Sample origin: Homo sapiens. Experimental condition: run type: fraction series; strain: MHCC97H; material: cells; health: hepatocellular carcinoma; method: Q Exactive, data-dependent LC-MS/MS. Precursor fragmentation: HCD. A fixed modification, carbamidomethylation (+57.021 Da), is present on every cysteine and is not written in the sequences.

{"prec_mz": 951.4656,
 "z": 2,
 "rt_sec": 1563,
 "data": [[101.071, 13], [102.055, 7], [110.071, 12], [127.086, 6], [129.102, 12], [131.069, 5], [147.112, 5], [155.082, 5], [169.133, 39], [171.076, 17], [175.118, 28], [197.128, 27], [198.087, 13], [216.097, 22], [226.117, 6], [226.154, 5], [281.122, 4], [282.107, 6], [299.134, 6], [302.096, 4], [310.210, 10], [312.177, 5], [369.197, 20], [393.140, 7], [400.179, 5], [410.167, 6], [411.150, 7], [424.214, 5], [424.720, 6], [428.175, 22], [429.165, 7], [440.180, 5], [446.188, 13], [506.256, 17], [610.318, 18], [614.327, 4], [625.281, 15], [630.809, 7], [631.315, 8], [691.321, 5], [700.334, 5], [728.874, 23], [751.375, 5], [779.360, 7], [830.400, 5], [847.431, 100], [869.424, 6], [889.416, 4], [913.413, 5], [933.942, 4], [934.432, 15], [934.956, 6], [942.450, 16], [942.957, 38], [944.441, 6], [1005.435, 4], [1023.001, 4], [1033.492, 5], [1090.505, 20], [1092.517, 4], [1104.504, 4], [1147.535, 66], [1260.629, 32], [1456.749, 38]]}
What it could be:
1. QSTEPVLGGGEPPFHGHR (0.99)
Calculated mass: 1900.9180 Da
Matched intensity: 75%
Backbone bonds with an ion: 11 of 17
Source protein: Haloacid dehalogenase-like hydrolase domain-containing 5 (HDHD5, Q9BXW7)
Location: 372-389
Species: Homo sapiens
Order not fixed by the main ion series: Q1-S2, T3-E4, P5-V6, G10-E11, P12-F14
Peak identities: 847.431 (y7) | 1147.535 (y11) | 169.133 (int. PV-CO) | 942.957 (p-NH3 2+) | 1456.749 (y14) | 1260.629 (y12) | 175.118 (y1) | 197.128 (int. PV) | 728.874 (y14 2+) | 216.097 (b2) | 428.175 (b4-H2O) | 369.197 (y3) | 1090.505 (y10) | 506.256 (y4) | 942.450 (p-H2O 2+) | 625.281 (b6-NH3) | 446.188 (b4) | 198.087 (b2-H2O) | 101.071 (a1) | 110.071 (immonium H) | 310.210 (int. PVL) | 631.315 (y12 2+ M+1) | 429.165 (b4-NH3) | 102.055 (immonium E) | 630.809 (y12 2+) | 869.424 (b9) | 299.134 (b3-H2O) | 830.400 (y7-NH3) | 1033.492 (y9) | 312.177 (y2)